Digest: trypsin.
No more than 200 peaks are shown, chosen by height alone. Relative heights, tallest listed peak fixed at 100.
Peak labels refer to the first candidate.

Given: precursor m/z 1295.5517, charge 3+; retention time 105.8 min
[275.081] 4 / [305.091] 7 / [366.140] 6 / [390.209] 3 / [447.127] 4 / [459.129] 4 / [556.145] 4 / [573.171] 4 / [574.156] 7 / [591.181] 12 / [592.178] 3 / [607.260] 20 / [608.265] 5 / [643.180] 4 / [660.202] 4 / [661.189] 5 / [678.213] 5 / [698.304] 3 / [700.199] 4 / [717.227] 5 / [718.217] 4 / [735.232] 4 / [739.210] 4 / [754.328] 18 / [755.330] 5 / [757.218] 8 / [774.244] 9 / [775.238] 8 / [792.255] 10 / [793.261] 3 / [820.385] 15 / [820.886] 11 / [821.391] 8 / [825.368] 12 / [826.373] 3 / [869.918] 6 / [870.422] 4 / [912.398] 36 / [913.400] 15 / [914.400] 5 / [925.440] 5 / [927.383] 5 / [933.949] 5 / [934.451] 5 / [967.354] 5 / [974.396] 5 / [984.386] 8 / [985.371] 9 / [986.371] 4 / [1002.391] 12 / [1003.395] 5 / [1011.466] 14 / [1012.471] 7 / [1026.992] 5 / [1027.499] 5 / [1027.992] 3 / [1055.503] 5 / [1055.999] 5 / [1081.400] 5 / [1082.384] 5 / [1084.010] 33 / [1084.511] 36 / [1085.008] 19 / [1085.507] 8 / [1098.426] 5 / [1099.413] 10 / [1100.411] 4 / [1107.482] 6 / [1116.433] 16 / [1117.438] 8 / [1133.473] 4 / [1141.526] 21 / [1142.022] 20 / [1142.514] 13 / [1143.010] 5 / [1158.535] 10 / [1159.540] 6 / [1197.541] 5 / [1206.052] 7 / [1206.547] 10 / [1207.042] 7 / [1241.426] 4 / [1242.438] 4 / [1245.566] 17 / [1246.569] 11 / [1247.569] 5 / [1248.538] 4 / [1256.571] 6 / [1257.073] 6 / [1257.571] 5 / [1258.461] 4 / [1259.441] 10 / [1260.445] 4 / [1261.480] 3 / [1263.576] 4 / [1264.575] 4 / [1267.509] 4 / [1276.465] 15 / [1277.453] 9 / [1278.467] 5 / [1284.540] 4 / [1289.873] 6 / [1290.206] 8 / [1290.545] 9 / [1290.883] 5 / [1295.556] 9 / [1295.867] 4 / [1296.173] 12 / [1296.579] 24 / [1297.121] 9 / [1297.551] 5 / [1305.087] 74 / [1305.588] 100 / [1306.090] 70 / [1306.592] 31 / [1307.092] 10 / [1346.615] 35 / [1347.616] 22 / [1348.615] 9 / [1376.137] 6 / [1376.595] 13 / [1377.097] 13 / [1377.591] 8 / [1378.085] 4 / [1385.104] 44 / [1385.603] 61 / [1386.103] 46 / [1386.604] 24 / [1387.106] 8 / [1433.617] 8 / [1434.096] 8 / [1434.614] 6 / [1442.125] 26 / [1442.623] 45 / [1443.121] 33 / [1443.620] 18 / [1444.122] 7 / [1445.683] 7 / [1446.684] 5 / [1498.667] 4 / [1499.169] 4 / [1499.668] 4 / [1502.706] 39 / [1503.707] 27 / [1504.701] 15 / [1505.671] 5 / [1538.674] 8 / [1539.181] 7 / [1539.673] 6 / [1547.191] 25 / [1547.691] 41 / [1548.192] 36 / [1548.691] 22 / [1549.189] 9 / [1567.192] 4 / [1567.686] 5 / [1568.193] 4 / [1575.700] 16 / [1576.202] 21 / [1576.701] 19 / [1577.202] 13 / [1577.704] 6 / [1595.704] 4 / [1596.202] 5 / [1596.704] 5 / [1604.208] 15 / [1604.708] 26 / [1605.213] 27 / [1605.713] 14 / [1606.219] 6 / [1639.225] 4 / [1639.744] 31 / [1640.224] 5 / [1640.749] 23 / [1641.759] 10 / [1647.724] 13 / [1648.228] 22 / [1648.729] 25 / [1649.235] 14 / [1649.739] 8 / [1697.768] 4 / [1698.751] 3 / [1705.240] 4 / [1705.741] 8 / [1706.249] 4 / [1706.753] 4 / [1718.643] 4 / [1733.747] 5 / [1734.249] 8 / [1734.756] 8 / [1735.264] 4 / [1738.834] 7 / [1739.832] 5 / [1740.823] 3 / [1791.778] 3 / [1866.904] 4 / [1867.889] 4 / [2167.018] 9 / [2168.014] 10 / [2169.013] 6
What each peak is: y3 390.209 | y5 607.260 | y6 754.328 | y7 825.368 | y8 912.398 | y9 1011.466 | y10 1158.535 | y11 1245.566 | y12 1346.615 | y13 1445.683 | y14 1502.706 | y15 1639.744 | y15^2 820.385 | y16 1738.834 | y16^2 869.918 | y17 1866.904 | y17^2 933.949 | y18^2 1026.992 | y19^2 1055.503 | y20 2167.018 | y20^2 1084.010 | y21^2 1141.526 | y22^2 1206.052 | y23^2 1256.571 | y24^2 1305.087 | y25^2 1385.104 | y26^2 1442.125 | y27^2 1498.667 | y28^2 1547.191 | y29^2 1575.700 | y30^2 1604.208 | y31^2 1647.724 | y32^2 1705.240 | y33^2 1733.747 | b3 305.091 | b6 591.181 | b7 678.213 | b8 735.232 | b9 792.255 | b11 1002.391 | b12 1116.433 | b13 1276.465 | b17 1718.643 | y17-17^2 925.440 | y22-17^2 1197.541 | y25-17^2 1376.595 | y26-17^2 1433.617 | y28-17^2 1538.674 | y29-17^2 1567.192 | y30-17^2 1595.704 | y31-17^2 1639.225 | b5-17 459.129 | b6-18 573.171 | b6-17 574.156 | b7-18 660.202 | b7-17 661.189 | b8-18 717.227 | b8-17 718.217 | b9-18 774.244 | b9-17 775.238 | b11-18 984.386 | b11-17 985.371 | b12-18 1098.426 | b12-17 1099.413 | b13-18 1258.461 | b13-17 1259.441 | a11 974.396 | precursor-17^3 1289.873 | precursor^3 1295.556 | int. C(+57.02)N 275.081 | int. C(+57.02)NGD 447.127 | y5 M+1 608.265 | y6 M+1 755.330 | b9 M+1 793.261 | y15^2 M+1 820.886 | y15^2 M+2 821.391 | y7 M+1 826.373 | y16^2 M+1 870.422 | y8 M+1 913.400 | y8 M+2 914.400 | y17^2 M+1 934.451 | b11-17 M+1 986.371 | b11 M+1 1003.395 | y9 M+1 1012.471 | y18^2 M+1 1027.499 | y18^2 M+2 1027.992 | y19^2 M+1 1055.999 | y20^2 M+1 1084.511 | y20^2 M+2 1085.008 | y20^2 M+3 1085.507 | b12-17 M+1 1100.411 | b12 M+1 1117.438 | y21^2 M+1 1142.022 | y10 M+1 1159.540 | y22^2 M+1 1206.547 | y22^2 M+2 1207.042 | y11 M+1 1246.569 | y11 M+2 1247.569 | y23^2 M+1 1257.073 | y23^2 M+2 1257.571 | b13-17 M+1 1260.445 | precursor-17^3 M+1 1290.206 | precursor-17^3 M+2 1290.545 | precursor-17^3 M+3 1290.883 | y24^2 M+1 1305.588 | y24^2 M+2 1306.090 | y24^2 M+3 1306.592 | y12 M+1 1347.616 | y12 M+2 1348.615 | y25-17^2 M+1 1377.097 | y25-17^2 M+2 1377.591 | y25-17^2 M+3 1378.085 | y25^2 M+1 1385.603 | y25^2 M+2 1386.103 | y25^2 M+3 1386.604 | y26^2 M+1 1442.623 | y26^2 M+2 1443.121 | y26^2 M+3 1443.620 | y13 M+1 1446.684 | y27^2 M+1 1499.169 | y27^2 M+2 1499.668 | y14 M+1 1503.707 | y14 M+2 1504.701 | y28-17^2 M+1 1539.181 | y28-17^2 M+2 1539.673 | y28^2 M+1 1547.691 | y28^2 M+2 1548.192 | y28^2 M+3 1548.691 | y29-17^2 M+1 1567.686 | y29-17^2 M+2 1568.193 | y29^2 M+1 1576.202 | y29^2 M+2 1576.701 | y29^2 M+3 1577.202 | y30-17^2 M+1 1596.202 | y30-17^2 M+2 1596.704 | y30^2 M+1 1604.708 | y30^2 M+2 1605.213 | y30^2 M+3 1605.713 | y15 M+1 1640.749 | y15 M+2 1641.759 | y31^2 M+1 1648.228 | y31^2 M+2 1648.729 | y31^2 M+3 1649.235 | y32^2 M+1 1705.741 | y32^2 M+2 1706.249 | y32^2 M+3 1706.753 | y33^2 M+1 1734.249 | y33^2 M+2 1734.756 | y33^2 M+3 1735.264 | y16 M+1 1739.832 | y16 M+2 1740.823 | y20 M+1 2168.014 | y20 M+2 2169.013
Matches:
- SGC(+57.02)NGDSGGPLNC(+57.02)PTEDGGWQVHGVTSFVSAFGC(+57.02)NTR - confident, 99%
Modified residues: carbamidomethylation on C3, carbamidomethylation on C13 and carbamidomethylation on C34
Precursor mass error: -1.0 ppm
Bond coverage: 31 of 36
Species: Homo sapiens
Stretches of unproven order: S1-C3, G33-C34, N35-R37